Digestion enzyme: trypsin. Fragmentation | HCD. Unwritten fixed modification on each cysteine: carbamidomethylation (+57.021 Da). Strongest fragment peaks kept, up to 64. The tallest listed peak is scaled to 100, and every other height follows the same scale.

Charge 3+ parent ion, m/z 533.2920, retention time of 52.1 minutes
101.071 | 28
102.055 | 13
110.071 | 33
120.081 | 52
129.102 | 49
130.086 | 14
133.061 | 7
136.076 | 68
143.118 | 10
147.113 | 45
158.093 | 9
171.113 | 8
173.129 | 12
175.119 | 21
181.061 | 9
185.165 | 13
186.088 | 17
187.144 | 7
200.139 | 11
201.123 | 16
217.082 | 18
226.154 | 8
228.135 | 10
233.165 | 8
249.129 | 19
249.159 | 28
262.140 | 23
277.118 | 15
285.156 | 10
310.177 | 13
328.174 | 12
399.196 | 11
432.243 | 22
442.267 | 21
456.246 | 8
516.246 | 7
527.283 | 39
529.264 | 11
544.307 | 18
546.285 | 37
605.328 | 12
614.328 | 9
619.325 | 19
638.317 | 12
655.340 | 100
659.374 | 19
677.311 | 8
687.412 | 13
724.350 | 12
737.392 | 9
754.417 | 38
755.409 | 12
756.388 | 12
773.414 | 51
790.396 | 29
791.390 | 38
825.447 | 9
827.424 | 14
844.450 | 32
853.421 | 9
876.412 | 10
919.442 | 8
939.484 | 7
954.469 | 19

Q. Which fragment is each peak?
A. 147.113 is y1, 262.140 is y2, 432.243 is y4, 546.285 is y5, 659.374 is y6, 773.414 is y7, 844.450 is y8, 226.154 is b2, 456.246 is b4, 527.283 is b5, 655.340 is b6, 328.174 is b6^2, 754.417 is b7, 825.447 is b8, 939.484 is b9, 129.102 is y1-H2O, 130.086 is y1-NH3, 529.264 is y5-NH3, 755.409 is y7-H2O, 756.388 is y7-NH3, 827.424 is y8-NH3, 638.317 is b6-NH3, 737.392 is b7-NH3, 143.118 is internal-VA-CO, 158.093 is internal-AN-CO, 171.113 is internal-VA, 186.088 is internal-AN, 200.139 is internal-QV-CO, 228.135 is internal-QV, 285.156 is internal-VAN, 399.196 is internal-NING, 101.071 is immonium Q, 102.055 is immonium E

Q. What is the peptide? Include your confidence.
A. KPETAQVANINGIDK (confident)

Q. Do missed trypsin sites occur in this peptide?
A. Count: 0.

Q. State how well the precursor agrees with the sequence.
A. The computed m/z is 533.2897; the error is therefore +4.4 ppm.

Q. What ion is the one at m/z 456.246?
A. m/z 456.246 is identified as b4, representing the first 4 residues (KPET), charge 1+.

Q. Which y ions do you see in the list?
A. y1, y2, y4, y5, y6, y7 and y8.